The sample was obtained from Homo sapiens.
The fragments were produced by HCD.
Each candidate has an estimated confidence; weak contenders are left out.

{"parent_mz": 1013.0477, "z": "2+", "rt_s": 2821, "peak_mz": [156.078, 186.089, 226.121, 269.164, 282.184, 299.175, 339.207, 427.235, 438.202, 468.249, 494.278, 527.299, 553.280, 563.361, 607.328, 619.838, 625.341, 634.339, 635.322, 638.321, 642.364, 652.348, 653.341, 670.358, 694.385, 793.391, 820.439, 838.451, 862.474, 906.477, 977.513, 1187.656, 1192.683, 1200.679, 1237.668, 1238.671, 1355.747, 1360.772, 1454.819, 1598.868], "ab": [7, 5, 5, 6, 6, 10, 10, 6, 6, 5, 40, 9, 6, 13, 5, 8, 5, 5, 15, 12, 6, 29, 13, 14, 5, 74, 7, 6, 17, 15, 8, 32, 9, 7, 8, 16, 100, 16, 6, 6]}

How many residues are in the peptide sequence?
20 amino acid residues.

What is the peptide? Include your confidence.
LGQQGSVPAPLALPSDPQLH (confidence 99%)

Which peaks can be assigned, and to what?
y13	1355.75
y7	793.39
y4	494.28
y11	1187.66
b7-H2O	652.35
y8	906.48
b7	670.36
internal PAPLAL	563.36
internal PSDPQL	638.32
internal PQL	339.21
b3	299.18
y9	977.51
b9-H2O	820.44
y1	156.08
b4	427.24
y14	1454.82
a7	642.36
y16	1598.87
internal APL	282.18
b9	838.45
y2	269.16
b6-H2O	553.28
internal PQ	226.12
internal GQ	186.09

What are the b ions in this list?
b3, b4, b7 and b9.

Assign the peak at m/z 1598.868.
m/z 1598.868 corresponds to y16, i.e. the last 16 residues (GSVPAPLALPSDPQLH), charge 1+.

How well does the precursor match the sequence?
Using the theoretical m/z of 1013.0418, one obtains an error of +5.8 ppm.